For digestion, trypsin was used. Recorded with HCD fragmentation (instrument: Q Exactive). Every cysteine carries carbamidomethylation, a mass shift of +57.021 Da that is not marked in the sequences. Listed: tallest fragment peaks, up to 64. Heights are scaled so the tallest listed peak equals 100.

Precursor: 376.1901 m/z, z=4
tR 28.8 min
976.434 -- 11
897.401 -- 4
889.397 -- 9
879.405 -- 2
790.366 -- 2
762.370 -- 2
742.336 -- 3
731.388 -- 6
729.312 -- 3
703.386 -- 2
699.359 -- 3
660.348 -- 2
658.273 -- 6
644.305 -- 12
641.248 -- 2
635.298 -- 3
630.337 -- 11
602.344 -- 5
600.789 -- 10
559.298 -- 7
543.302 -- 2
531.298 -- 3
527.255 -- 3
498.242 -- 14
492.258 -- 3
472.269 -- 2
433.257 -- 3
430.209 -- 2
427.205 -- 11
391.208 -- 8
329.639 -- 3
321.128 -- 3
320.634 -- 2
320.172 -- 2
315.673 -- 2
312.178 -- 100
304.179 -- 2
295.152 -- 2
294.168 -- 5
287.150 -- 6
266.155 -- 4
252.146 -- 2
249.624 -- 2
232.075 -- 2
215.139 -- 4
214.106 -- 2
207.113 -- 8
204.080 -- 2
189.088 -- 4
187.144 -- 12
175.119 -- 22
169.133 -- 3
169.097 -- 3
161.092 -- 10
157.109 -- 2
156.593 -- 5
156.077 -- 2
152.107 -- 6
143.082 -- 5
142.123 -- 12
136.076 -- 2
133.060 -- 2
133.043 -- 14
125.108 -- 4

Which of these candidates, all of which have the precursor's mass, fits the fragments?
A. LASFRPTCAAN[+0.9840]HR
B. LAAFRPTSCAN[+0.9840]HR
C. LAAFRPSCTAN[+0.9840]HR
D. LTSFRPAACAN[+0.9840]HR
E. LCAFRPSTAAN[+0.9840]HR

D - LTSFRPAACAN[+0.9840]HR.

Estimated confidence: confident, 99%
Matched peaks: 133.043 Imm-C(cam); 143.082 internal AA; 156.593 y2^2; 157.109 y1-H2O; 161.092 internal TS-CO; 169.097 internal PA; 175.119 y1; 187.144 a2; 189.088 internal TS; 204.080 internal AC-CO; 214.106 y3^2; 215.139 b2; 232.075 internal AC; 249.624 y4^2; 294.168 b5-H2O^2; 295.152 y2-NH3; 304.179 internal FR; 312.178 y2; 321.128 y5-NH3^2; 329.639 y5^2; 391.208 internal SFR; 427.205 y3; 472.269 internal FRPA; 492.258 internal TSFR; 498.242 y4; 527.255 y9^2; 600.789 y10^2; 635.298 y11-H2O^2; 641.248 y5-NH3; 644.305 y11^2; 658.273 y5; 729.312 y6; 897.401 y8